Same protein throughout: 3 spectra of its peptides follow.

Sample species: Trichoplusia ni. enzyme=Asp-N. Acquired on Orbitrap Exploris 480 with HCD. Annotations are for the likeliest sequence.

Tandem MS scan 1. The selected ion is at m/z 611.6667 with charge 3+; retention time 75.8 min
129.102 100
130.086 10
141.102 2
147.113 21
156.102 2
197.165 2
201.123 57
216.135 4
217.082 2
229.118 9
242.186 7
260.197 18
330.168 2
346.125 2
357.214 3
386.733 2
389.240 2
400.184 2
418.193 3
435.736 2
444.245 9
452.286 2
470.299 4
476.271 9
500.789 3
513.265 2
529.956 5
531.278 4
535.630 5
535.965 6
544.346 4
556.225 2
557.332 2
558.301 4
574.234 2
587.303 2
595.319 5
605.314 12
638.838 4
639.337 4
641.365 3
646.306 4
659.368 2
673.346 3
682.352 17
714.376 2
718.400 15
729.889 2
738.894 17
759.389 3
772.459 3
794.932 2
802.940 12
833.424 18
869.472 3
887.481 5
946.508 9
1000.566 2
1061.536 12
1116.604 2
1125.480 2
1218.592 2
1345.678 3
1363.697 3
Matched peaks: y1 at 147.113, y2 at 260.197, y3 at 389.240, y4 at 476.271, y5 at 605.314, y6 at 718.400, y7 at 833.424, y8 at 946.508, y9 at 1061.536, y9++ at 531.278, y10++ at 595.319, y11++ at 638.838, y12 at 1363.697, y12++ at 682.352, y13++ at 738.894, y14++ at 802.940, y14+++ at 535.630, b2 at 229.118, b3 at 357.214, b4 at 470.299, b5 at 557.332, b7 at 772.459, b7++ at 386.733, b8 at 887.481, b8++ at 444.245, b9 at 1000.566, b9++ at 500.789, b10++ at 558.301, y1-H2O at 129.102, y1-NH3 at 130.086, y2-H2O at 242.186, y5-H2O at 587.303, y12-H2O at 1345.678, y12-H2O++ at 673.346, y13-H2O++ at 729.889, b4-H2O at 452.286, b8-H2O at 869.472, b8-NH3++ at 435.736, a2 at 201.123, SK internal at 216.135, ES internal at 217.082, IES internal at 330.168, ESE internal at 346.125, SSKD internal at 418.193, y14+++ 13C at 535.965, y11++ 13C at 639.337
Peptide: DIKISSKDLDIESEIK [confident]

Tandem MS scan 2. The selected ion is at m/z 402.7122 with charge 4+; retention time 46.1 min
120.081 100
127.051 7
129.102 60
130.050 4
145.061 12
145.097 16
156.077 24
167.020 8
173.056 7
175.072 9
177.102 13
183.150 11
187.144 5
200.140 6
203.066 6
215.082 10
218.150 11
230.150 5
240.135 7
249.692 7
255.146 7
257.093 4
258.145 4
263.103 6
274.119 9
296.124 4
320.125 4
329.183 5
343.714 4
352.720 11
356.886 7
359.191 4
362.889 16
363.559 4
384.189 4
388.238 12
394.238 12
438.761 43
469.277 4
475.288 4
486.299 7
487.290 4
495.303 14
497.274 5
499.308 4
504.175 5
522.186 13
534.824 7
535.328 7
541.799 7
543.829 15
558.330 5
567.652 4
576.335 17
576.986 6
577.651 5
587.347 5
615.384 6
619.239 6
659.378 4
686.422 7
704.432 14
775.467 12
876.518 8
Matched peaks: y2 at 218.150, y4 at 475.288, y5 at 576.335, y6 at 704.432, y6++ at 352.720, y7 at 775.467, y7++ at 388.238, y8 at 876.518, y8++ at 438.761, y9++ at 495.303, y10++ at 543.829, y10+++ at 362.889, y11++ at 587.347, b2 at 173.056, b3 at 320.125, b5 at 522.186, b6 at 619.239, y2-H2O at 200.140, y3-H2O at 329.183, y5-H2O at 558.330, y6-H2O at 686.422, y6-H2O++ at 343.714, y9-H2O++ at 486.299, y10-H2O++ at 534.824, b5-H2O at 504.175, a2 at 145.061, DS-CO internal at 175.072, DS internal at 203.066, KT internal at 230.150, KE-H2O internal at 240.135, KE internal at 258.145, FD internal at 263.103, TKE internal at 359.191, KTKE internal at 487.290, imm. F at 120.081, y10-H2O++ 13C at 535.328
Peptide: DGFDSPLTAKTKEKA [confident]

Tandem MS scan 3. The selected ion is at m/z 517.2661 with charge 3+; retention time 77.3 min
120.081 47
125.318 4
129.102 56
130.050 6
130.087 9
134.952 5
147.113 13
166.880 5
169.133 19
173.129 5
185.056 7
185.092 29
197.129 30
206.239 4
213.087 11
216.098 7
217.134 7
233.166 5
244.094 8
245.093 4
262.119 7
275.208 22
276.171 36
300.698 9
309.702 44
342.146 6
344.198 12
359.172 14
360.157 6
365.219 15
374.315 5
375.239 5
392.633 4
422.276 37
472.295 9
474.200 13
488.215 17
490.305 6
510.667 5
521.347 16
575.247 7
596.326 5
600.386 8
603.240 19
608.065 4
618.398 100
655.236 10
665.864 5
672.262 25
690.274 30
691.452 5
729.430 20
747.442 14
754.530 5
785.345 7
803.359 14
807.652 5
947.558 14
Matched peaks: y1 at 147.113, y2 at 275.208, y3 at 422.276, y4 at 521.347, y5 at 618.398, y5++ at 309.702, y6 at 747.442, y8 at 947.558, b2 at 213.087, b3 at 360.157, b4 at 474.200, b5 at 603.240, b6 at 690.274, b7 at 803.359, y1-H2O at 129.102, y1-NH3 at 130.087, y6-H2O at 729.430, y6-H2O++ at 365.219, b3-H2O at 342.146, b6-H2O at 672.262, b7-H2O at 785.345, a2 at 185.092, a5 at 575.247, PV-CO internal at 169.133, PV internal at 197.129, NE-CO internal at 216.098, NE internal at 244.094, FN internal at 262.119, FK internal at 276.171, PVF internal at 344.198, PFN internal at 359.172, VFK internal at 375.239, PVFK internal at 472.295, PFNE internal at 488.215, imm. F at 120.081
Peptide: DPFNESLEPVFKK [confident]

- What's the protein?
  Kinesin-like protein KIF20B isoform X1 (LOC113499871, A0A7E5W7P1).

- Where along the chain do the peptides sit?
  DPFNESLEPVFKK (641-653), DIKISSKDLDIESEIK (938-953), DGFDSPLTAKTKEKA (1161-1175).

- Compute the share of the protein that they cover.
  3% of the protein: 44 of 1462 residues.